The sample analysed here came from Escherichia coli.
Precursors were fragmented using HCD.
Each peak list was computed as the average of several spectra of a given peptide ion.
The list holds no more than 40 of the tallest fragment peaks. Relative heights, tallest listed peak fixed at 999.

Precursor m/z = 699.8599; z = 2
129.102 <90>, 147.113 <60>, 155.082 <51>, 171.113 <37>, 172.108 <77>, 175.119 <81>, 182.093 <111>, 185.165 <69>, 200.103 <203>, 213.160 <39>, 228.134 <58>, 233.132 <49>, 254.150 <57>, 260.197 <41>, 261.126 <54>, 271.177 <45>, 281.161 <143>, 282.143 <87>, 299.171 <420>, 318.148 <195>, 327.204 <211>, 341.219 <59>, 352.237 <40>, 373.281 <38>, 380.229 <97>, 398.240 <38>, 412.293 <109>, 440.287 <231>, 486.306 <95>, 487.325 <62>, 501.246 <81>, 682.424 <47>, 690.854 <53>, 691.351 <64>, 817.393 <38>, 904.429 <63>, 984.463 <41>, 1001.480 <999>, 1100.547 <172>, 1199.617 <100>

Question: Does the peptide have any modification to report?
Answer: None.

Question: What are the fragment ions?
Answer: [(175.119, "y1 +R"), (817.393, "y7"), (904.429, "y8 +S"), (1001.480, "y9 +P"), (501.246, "y9(2+)"), (1100.547, "y10 +V"), (1199.617, "y11 +V"), (200.103, "b2 +QA"), (299.171, "b3 +V"), (398.240, "b4 +V"), (182.093, "b2-H2O"), (281.161, "b3-H2O"), (282.143, "b3-NH3"), (380.229, "b4-H2O"), (172.108, "a2"), (271.177, "a3"), (690.854, "parent-H2O(2+)"), (691.351, "parent-NH3(2+)"), (155.082, "internal-GP"), (171.113, "internal-AV")]

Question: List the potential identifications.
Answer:
1. QAVVPSTWNSGPR (firm, 99%)